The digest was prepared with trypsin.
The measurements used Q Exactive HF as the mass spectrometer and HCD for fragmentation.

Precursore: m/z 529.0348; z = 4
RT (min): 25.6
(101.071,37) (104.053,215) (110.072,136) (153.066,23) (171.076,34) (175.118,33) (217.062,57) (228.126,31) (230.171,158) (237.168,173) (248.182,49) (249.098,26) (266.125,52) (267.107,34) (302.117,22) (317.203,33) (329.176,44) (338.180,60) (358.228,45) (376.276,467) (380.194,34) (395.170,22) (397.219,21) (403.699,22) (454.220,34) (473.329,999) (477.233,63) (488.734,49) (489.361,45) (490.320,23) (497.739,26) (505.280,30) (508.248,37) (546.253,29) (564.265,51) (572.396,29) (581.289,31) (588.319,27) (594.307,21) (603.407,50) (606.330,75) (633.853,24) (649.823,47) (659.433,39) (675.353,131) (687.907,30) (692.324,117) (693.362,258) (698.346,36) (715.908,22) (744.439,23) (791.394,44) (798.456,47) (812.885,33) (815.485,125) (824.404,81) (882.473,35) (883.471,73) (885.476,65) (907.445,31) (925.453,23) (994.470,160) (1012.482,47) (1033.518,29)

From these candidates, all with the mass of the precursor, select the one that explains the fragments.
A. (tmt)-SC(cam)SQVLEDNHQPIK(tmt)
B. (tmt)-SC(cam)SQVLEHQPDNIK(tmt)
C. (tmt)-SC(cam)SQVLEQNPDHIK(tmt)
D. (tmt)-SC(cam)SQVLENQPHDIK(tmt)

B
Matching the b and y ions to the spectrum gives 9 for A, 13 for B, 9 for C and 9 for D.

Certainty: 0.99
Fragment annotation:
mz,ion
101.071,Q immonium
110.072,H immonium
230.171,intact tag
317.203,b(1)
376.276,y(1)
380.194,internal LEH
395.170,internal EHQ
477.233,b(2)
489.361,y(2)
546.253,b(3)-H2O
564.265,b(3)
603.407,y(3)
649.823,b(9)++
692.324,b(4)
698.346,b(10)++
791.394,b(5)
798.456,y(5)-NH3
812.885,b(12)++
815.485,y(5)
1033.518,b(7)